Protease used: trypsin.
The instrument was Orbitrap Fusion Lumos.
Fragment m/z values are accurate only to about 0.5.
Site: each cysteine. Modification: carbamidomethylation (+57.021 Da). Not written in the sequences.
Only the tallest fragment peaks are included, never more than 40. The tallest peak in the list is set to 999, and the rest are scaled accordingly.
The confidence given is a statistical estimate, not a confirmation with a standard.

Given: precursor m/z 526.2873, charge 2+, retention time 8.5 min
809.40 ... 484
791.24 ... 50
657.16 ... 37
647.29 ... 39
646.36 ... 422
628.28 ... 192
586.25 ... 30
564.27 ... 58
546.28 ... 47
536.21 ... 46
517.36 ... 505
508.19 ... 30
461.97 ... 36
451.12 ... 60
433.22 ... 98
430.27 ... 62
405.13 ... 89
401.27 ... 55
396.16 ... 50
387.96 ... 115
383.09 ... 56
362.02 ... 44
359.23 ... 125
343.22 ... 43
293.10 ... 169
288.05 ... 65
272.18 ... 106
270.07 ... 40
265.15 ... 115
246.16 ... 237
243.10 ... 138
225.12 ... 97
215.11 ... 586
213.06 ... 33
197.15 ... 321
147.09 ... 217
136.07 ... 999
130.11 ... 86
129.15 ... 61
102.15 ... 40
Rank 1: ELYESAIVK
P(correct): 0.99
Modified residues: none
Precursor error: +0.3 ppm
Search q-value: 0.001
Observed mass: 1050.560 Da
Fragment assignments: imm. Y at 136.07, a2 at 215.11, y7 at 809.40, y6 at 646.36, y2 at 246.16, y1 at 147.09, y6-H2O at 628.28, b2 at 243.10, y3 at 359.23, b2-H2O at 225.12, y7^2+ at 405.13, y1-NH3 at 130.11, y4 at 430.27, y1-H2O at 129.15, y7-H2O^2+ at 396.16, a1 at 102.15, y6 M+1 at 647.29, y8^2+ at 461.97